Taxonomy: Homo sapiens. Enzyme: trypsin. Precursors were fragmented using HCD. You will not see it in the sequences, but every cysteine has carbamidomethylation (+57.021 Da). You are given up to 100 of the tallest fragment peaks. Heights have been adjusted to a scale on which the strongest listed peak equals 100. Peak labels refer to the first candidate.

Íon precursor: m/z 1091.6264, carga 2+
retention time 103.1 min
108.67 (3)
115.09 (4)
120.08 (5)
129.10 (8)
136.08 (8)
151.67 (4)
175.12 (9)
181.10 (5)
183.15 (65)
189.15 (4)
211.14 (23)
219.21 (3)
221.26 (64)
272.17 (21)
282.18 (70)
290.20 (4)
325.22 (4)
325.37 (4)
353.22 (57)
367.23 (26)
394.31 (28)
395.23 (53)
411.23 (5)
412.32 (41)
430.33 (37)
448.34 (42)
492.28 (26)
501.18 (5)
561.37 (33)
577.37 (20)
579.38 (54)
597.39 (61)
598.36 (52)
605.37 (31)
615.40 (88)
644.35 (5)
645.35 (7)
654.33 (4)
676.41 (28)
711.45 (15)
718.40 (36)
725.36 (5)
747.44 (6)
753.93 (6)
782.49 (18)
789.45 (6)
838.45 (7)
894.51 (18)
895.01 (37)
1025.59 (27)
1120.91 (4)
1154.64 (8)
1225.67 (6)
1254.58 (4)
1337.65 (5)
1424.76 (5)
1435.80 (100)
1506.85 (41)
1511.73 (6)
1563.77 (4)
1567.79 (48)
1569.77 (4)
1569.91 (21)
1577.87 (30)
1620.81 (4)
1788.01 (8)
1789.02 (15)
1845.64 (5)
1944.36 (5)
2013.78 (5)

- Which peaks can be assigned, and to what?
  175.12 is y1, 272.17 is y2, 598.36 is y5, 711.45 is y6, 782.49 is y7, 1025.59 is y9, 1154.64 is y10, 1225.67 is y11, 1435.80 is y13, 718.40 is y13++, 1506.85 is y14, 753.93 is y14++, 1577.87 is y15, 789.45 is y15++, 1788.01 is y17, 894.51 is y17++, 395.23 is b4, 492.28 is b5, 605.37 is b6, 676.41 is b7, 747.44 is b8, 367.23 is a4, 577.37 is a6, 282.18 is int(PLA), 353.22 is int(PLAA), 411.23 is int(PLAE), 654.33 is int(PLAEGW), 895.01 is y17++ isotope, 1789.02 is y17 isotope

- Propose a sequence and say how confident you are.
  1) (-17.03)-QLGLPLAAPLAEGWALPTKPR	99%